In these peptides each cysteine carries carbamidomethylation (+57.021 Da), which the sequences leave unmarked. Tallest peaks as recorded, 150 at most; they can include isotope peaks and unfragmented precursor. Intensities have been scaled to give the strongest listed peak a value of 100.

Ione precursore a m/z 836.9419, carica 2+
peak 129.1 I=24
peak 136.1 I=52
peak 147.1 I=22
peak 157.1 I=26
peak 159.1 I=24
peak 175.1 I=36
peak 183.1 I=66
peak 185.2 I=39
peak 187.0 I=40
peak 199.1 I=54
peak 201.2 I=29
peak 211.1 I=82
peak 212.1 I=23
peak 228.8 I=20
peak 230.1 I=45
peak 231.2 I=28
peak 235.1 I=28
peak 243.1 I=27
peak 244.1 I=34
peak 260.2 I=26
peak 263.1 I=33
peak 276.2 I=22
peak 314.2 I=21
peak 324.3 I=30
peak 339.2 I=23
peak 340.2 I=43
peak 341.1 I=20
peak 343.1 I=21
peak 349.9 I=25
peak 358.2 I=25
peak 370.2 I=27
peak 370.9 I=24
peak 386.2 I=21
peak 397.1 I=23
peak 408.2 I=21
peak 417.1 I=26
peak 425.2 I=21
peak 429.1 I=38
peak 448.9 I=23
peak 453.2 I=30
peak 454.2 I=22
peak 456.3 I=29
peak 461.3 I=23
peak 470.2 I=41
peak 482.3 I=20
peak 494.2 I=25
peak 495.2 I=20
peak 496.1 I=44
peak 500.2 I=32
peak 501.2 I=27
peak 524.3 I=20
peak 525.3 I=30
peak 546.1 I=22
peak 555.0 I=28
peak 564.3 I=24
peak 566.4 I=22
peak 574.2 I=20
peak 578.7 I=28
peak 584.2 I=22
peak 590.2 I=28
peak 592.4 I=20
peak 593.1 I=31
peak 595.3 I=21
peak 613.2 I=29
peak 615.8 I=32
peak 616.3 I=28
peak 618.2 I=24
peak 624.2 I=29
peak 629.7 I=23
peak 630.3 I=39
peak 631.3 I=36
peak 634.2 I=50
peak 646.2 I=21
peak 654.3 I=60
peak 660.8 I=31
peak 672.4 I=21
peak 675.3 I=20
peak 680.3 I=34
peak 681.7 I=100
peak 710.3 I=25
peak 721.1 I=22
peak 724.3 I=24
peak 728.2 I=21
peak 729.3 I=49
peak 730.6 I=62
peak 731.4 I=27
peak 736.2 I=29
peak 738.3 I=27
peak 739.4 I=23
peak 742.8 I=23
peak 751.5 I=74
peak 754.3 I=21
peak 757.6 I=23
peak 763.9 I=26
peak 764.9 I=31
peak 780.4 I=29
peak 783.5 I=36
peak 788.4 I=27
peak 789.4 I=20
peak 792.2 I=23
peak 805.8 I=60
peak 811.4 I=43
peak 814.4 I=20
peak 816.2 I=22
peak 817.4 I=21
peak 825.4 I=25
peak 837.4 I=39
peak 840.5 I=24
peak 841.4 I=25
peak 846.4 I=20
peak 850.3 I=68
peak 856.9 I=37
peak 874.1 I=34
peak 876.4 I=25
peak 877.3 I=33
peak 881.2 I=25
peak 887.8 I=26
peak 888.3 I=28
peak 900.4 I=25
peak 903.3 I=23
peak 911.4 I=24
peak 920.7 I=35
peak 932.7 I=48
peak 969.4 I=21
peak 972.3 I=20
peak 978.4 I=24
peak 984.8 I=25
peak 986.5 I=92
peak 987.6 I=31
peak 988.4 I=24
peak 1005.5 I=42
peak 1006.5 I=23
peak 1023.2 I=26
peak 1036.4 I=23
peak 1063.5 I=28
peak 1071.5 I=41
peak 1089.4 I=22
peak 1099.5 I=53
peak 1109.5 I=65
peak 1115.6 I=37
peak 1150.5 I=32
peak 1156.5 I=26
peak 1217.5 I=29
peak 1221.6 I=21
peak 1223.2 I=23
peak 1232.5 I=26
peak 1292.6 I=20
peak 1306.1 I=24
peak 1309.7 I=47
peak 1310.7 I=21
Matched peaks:
- 129.1: y1-H2O
- 147.1: y1
- 235.1: a2
- 260.2: y2
- 263.1: b2
- 370.2: y3-H2O
- 429.1: y7 2+
- 461.3: b4
- 574.2: b5
- 630.3: y5
- 729.3: y6
- 986.5: y8
- 987.6: y8 iso1
- 1099.5: y9
- 1309.7: y11
- 1310.7: y11 iso1
Candidate: MMTPILEQVNQQIK
ID confidence: 90%
Formula: C72H125N19O22S2
Matched intensity: 12%
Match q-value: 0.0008
Source protein: Thioredoxin (Tery_3437, Q10YZ4)
Location: 35-48
Taxon: Trichodesmium erythraeum
Order not fixed by the main ion series: N10-Q12

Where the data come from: The analysed material came from Trichodesmium erythraeum IMS101. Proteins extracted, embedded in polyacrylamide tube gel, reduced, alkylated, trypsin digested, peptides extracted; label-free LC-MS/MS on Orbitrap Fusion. Experimental condition: strain: IMS101. The peptides result from digestion with trypsin. Recorded on Orbitrap Fusion. MS2 resolution: low (0.5 m/z tolerance).